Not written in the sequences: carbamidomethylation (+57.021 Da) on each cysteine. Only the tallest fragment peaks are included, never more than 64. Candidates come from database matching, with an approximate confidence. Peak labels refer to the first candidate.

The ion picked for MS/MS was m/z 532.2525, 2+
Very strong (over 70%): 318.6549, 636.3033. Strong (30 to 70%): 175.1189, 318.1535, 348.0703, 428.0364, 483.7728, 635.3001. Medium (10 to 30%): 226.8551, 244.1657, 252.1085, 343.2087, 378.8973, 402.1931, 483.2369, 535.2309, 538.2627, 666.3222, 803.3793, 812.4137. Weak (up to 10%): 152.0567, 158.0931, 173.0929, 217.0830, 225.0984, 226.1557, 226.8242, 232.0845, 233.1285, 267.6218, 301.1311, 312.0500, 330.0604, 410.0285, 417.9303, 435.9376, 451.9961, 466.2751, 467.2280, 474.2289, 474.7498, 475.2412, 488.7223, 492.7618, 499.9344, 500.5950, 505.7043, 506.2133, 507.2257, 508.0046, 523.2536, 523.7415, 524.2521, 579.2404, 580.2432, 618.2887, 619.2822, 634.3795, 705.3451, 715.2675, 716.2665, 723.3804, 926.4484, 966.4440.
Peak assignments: y1 +R (175.1189) | y3 +YE (467.2280) | y4 +A (538.2627) | y5 +Q (666.3222) | y6 +H (803.3793) | y6 2+ (402.1931) | y7 +Y (966.4440) | y1-NH3 (158.0931) | a2 (233.1285) | parent-NH3 2+ (523.7415)
Proposed peptide: PYHQAYER
Est. probability: 0.99
PTMs: none | Theoretical neutral mass: 1062.4883 Da | Bonds covered: 6 of 7 | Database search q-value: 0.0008 | Protein: Formyltetrahydrofolate deformylase (purU, P37051) | Species: Escherichia coli | Order not fixed by the main ion series: Y6-E7

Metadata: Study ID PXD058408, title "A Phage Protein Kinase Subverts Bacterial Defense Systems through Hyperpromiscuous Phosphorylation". Source species: Escherichia coli. Recorded for this sample: material: cells. Enzyme used for proteolysis: trypsin. The peptide ions were fragmented by HCD.